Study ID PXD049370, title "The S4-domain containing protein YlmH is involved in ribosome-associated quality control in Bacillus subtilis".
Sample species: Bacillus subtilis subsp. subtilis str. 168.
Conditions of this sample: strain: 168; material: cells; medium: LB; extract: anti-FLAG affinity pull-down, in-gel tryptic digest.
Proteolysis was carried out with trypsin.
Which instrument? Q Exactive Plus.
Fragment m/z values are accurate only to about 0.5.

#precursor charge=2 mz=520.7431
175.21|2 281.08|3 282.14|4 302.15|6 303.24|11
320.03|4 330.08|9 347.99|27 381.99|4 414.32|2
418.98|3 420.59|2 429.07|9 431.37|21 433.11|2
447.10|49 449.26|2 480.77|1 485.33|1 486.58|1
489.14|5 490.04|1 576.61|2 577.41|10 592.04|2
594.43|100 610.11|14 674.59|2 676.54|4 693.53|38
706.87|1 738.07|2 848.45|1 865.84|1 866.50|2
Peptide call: [+27.9949]-DGFVYQQR (85%)
Calculated mass: 1039.4723 Da
Backbone bonds with an ion: 5 of 7
Source protein: DNA topoisomerase 4 subunit B (parE, Q59192)
Protein positions: 139-146
Precursor neutral mass: 1039.472 Da
Fragment assignments:
m/z 594.43: y4
m/z 447.10: b4
m/z 693.53: y5
m/z 347.99: b3
m/z 431.37: y3
m/z 610.11: b5
m/z 303.24: y2
m/z 577.41: y4-NH3
m/z 429.07: b4-H2O
m/z 330.08: b3-H2O
m/z 320.03: a3
m/z 676.54: y5-NH3
m/z 414.32: y3-NH3
m/z 866.50: b7
m/z 175.21: y1
m/z 848.45: b7-H2O